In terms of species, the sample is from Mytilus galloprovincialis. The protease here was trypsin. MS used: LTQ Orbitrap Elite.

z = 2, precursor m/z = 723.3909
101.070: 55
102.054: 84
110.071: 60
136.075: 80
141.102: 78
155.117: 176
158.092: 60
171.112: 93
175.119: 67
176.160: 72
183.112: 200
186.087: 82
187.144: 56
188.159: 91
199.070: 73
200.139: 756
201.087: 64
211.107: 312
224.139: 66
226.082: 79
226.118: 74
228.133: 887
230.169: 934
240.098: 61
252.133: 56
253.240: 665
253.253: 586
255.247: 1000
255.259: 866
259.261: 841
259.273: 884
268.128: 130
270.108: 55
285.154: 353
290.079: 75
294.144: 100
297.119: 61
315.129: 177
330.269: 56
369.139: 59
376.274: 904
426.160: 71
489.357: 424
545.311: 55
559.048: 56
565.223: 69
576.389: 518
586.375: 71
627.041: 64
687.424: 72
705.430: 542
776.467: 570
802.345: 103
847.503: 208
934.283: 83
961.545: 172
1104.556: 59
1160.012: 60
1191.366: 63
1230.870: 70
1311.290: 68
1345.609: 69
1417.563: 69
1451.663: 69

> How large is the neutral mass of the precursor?
The value is 1444.767 Da, the product of (m/z − 1.00728) and 2.

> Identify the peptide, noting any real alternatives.
NLGAENAAESLK(tmt) (0.99)

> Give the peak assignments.
376.274 -> y1, 489.357 -> y2, 576.389 -> y3, 705.430 -> y4, 776.467 -> y5, 847.503 -> y6, 961.545 -> y7, 228.133 -> b2, 285.154 -> b3, 687.424 -> y4-H2O, 211.107 -> b2-NH3, 268.128 -> b3-NH3, 200.139 -> a2, 297.119 -> int(AEN-H2O), 315.129 -> int(AEN), 102.054 -> Imm-E, 230.169 -> whole tag

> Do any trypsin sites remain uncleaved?
It has none.

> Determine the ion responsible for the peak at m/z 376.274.
It is y1 at m/z 376.274: the last residue (K), charge 1+.

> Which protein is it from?
Small subunit ribosomal protein S30 (MGAL_10B059443, A0A8B6FL48), residues 336 to 347.